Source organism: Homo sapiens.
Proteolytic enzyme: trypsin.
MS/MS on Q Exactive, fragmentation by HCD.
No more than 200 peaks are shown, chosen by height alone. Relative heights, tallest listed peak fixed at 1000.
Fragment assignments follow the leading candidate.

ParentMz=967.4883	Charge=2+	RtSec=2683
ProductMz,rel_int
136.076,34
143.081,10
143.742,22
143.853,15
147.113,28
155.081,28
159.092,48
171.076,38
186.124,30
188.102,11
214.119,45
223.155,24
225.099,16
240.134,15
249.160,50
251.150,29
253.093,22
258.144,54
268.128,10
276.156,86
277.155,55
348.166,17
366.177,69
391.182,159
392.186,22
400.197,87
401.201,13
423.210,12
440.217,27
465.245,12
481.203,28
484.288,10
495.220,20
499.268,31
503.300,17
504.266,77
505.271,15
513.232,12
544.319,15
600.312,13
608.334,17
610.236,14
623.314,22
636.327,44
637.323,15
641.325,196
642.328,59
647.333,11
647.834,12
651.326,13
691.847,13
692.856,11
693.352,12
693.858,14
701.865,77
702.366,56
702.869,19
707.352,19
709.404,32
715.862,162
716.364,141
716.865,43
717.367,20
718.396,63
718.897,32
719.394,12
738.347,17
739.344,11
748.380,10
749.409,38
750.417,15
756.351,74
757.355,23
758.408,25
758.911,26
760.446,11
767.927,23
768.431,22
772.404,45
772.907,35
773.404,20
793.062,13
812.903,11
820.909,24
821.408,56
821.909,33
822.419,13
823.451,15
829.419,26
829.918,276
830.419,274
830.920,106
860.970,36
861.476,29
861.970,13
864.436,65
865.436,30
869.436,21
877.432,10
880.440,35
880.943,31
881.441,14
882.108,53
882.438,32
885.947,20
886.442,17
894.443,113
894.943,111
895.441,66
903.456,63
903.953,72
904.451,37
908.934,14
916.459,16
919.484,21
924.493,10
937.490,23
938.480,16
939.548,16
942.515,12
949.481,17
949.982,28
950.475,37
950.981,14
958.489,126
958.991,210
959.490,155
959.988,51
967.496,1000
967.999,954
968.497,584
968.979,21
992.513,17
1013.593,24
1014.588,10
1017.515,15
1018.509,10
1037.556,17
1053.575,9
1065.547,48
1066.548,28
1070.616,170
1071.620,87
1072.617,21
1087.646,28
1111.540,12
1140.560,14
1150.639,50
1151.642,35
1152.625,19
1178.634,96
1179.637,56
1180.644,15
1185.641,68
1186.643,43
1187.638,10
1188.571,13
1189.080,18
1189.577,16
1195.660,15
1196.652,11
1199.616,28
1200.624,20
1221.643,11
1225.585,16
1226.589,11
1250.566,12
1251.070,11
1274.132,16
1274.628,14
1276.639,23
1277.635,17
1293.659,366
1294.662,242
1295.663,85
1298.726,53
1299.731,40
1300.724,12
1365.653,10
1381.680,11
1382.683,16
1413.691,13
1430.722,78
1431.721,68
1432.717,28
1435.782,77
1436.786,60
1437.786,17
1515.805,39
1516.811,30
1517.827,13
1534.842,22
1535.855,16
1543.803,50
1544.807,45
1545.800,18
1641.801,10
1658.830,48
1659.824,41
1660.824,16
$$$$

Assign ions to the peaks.
147.113 y(1)+ | 276.156 y(2)+ | 391.182 y(3)+ | 504.266 y(4)+ | 641.325 y(5)+ | 756.351 y(6)+ | 869.436 y(7)+ | 1111.540 y(9)+ | 1225.585 y(10)+ | 1381.680 y(11)+ | 829.419 y(13)++ | 277.155 b(2)+ | 440.217 b(3)+ | 709.404 b(5)+ | 823.451 b(6)+ | 937.490 b(7)+ | 1065.547 b(8)+ | 1178.634 b(9)+ | 1293.659 b(10)+ | 647.333 b(10)++ | 1430.722 b(11)+ | 715.862 b(11)++ | 1543.803 b(12)+ | 772.404 b(12)++ | 1658.830 b(13)+ | 829.918 b(13)++ | 894.443 b(14)++ | 258.144 y(2)-H2O+ | 623.314 y(5)-H2O+ | 738.347 y(6)-H2O+ | 919.484 b(7)-H2O+ | 1276.639 b(10)-NH3+ | 1413.691 b(11)-NH3+ | 707.352 b(11)-NH3++ | 1641.801 b(13)-NH3+ | 820.909 b(13)-H2O++ | 821.408 b(13)-NH3++ | 249.160 a(2)+ | 1037.556 a(8)+ | 1150.639 a(9)+ | 1515.805 a(12)+ | 958.489 prec-H2O++ | 967.496 prec++ | 223.155 internal-HI-CO | 225.099 internal-DH-CO | 251.150 internal-HI | 253.093 internal-DH | 366.177 internal-IDH | 481.203 internal-DHID | 495.220 internal-HIDE | 136.076 imm(Y) | 392.186 y(3)+ iso1 | 505.271 y(4)+ iso1 | 642.328 y(5)+ iso1 | 647.834 b(10)++ iso1 | 716.364 b(11)++ iso1 | 716.865 b(11)++ iso2 | 717.367 b(11)++ iso3 | 739.344 y(6)-H2O+ iso1 | 757.355 y(6)+ iso1 | 772.907 b(12)++ iso1 | 773.404 b(12)++ iso2 | 821.909 b(13)-NH3++ iso1 | 830.419 b(13)++ iso1 | 830.920 b(13)++ iso2 | 894.943 b(14)++ iso1 | 895.441 b(14)++ iso2 | 958.991 prec-H2O++ iso1 | 959.490 prec-H2O++ iso2 | 959.988 prec-H2O++ iso3 | 967.999 prec++ iso1 | 968.497 prec++ iso2 | 1066.548 b(8)+ iso1 | 1151.642 a(9)+ iso1 | 1179.637 b(9)+ iso1 | 1180.644 b(9)+ iso2 | 1226.589 y(10)+ iso1 | 1277.635 b(10)-NH3+ iso1 | 1294.662 b(10)+ iso1 | 1295.663 b(10)+ iso2 | 1382.683 y(11)+ iso1 | 1431.721 b(11)+ iso1 | 1432.717 b(11)+ iso2 | 1516.811 a(12)+ iso1 | 1517.827 a(12)+ iso2 | 1544.807 b(12)+ iso1 | 1545.800 b(12)+ iso2 | 1659.824 b(13)+ iso1 | 1660.824 b(13)+ iso2

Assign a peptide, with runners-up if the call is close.
1) YLYLRNNQIDHIDEK 99%

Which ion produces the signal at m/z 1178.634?
The identity of the m/z 1178.634 peak is b(9)+: the first 9 residues (YLYLRNNQI), charge 1+.

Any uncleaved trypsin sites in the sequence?
Count: 1. Location: after R5.

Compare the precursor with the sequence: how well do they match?
From the calculated m/z, 967.4920, an error of -3.8 ppm follows.